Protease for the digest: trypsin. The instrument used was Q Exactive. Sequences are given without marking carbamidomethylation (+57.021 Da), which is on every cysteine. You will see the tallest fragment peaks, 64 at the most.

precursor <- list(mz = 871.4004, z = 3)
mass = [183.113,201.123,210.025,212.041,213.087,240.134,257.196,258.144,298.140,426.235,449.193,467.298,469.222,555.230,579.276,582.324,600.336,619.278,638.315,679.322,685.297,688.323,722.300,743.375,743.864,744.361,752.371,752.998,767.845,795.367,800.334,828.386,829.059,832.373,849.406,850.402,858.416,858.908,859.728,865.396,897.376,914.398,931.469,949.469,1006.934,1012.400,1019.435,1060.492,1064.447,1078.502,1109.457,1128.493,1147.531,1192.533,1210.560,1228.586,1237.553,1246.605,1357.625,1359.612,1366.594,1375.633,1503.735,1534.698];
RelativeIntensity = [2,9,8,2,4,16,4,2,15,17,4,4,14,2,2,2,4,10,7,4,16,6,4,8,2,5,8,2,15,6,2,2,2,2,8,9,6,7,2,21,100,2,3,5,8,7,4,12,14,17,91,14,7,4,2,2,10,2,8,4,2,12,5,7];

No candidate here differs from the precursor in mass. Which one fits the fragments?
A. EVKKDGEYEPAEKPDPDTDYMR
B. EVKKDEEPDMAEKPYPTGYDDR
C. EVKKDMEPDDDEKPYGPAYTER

A fits best. The number of matched b and y ions is 27 for A, 6 for B and 5 for C.

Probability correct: 99%
Peaks accounted for: 201.12 [a2] | 213.09 [internal PD] | 240.13 [internal EK-H2O] | 257.20 [internal KK] | 258.14 [internal EK] | 298.14 [internal EPA] | 426.24 [internal PAEK] | 449.19 [y7++] | 467.30 [b4-H2O] | 469.22 [y3] | 555.23 [y9++] | 579.28 [b10-H2O++] | 582.32 [b5-H2O] | 600.34 [b5] | 619.28 [y10++] | 638.32 [internal PAEKPD] | 679.32 [b12-H2O++] | 685.30 [y5] | 688.32 [b12++] | 743.38 [b13-H2O++] | 743.86 [b13-NH3++] | 752.37 [b13++] | 767.85 [y13++] | 795.37 [y20+++] | 800.33 [y6] | 828.39 [y21+++] | 832.37 [y14++] | 849.41 [b15-H2O++] | 858.42 [b15++] | 865.40 [precursor-H2O+++] | 897.38 [y7] | 931.47 [b8-H2O] | 949.47 [b8] | 1006.93 [y17++] | 1012.40 [y8] | 1060.49 [b9-H2O] | 1064.45 [y18++] | 1078.50 [b9] | 1109.46 [y9] | 1128.49 [y19++] | 1192.53 [y20++] | 1228.59 [b11-H2O] | 1237.55 [y10] | 1246.61 [b11] | 1357.63 [b12-H2O] | 1366.59 [y11] | 1375.63 [b12] | 1503.74 [b13] | 1534.70 [y13]